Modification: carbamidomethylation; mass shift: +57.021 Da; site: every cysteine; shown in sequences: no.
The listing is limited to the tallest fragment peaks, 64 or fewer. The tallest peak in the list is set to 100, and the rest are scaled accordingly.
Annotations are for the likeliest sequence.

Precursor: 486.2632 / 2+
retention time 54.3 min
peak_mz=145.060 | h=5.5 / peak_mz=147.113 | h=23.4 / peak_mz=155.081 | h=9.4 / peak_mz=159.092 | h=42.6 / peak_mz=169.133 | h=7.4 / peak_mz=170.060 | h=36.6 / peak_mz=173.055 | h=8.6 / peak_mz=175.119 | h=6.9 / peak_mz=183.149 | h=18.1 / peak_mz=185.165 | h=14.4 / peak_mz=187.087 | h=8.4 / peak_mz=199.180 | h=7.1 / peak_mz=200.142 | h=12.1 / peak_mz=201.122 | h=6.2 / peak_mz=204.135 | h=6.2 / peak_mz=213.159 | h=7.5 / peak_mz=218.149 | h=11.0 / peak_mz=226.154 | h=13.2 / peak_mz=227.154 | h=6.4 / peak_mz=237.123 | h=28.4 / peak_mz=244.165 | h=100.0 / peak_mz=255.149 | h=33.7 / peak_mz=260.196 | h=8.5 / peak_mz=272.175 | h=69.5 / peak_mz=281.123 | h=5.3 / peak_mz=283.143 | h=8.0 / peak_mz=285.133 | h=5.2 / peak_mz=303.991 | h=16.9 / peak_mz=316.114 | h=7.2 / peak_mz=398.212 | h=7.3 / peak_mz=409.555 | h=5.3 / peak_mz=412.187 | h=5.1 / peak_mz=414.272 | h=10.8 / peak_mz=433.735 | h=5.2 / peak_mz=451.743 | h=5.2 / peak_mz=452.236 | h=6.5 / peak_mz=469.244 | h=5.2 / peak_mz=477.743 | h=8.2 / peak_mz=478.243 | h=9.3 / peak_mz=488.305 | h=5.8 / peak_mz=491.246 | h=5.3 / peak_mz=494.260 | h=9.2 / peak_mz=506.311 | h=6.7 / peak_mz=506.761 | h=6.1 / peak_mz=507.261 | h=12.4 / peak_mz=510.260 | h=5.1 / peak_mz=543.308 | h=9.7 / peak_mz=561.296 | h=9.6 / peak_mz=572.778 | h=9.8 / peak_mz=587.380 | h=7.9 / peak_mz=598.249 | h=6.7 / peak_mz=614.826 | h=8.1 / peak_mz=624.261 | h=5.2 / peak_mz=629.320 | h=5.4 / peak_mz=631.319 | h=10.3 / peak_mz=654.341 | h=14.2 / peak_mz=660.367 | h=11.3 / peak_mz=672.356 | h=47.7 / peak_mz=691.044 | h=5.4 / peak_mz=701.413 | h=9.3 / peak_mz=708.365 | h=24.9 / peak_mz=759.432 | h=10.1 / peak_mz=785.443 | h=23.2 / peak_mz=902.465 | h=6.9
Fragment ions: {"147.113": "y1", "159.092": "immonium W", "226.154": "y2-H2O", "244.165": "y2", "272.175": "a2", "316.114": "internal EEG", "414.272": "y4", "543.308": "y5", "654.341": "y6-H2O", "672.356": "y6", "785.443": "y7"}
Putative IDs: {"WIEEGIPK": 0.99}
Modifications: none | Chemical formula: C46H70N10O13 | Share of listed intensity explained: 41% | Backbone bonds with an ion: 6 of 7 | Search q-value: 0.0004 | From protein: Guanine nucleotide-binding protein G(I)/G(S)/G(O) subunit gamma-13 (GNG13, E1B8Q3) | Protein's organism: Bos taurus | Neutral mass: 970.512 Da

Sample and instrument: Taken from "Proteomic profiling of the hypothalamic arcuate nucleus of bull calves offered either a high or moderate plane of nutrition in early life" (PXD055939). organism=Bos taurus. Protein digestion was performed with trypsin. Setup: Q Exactive HF, HCD.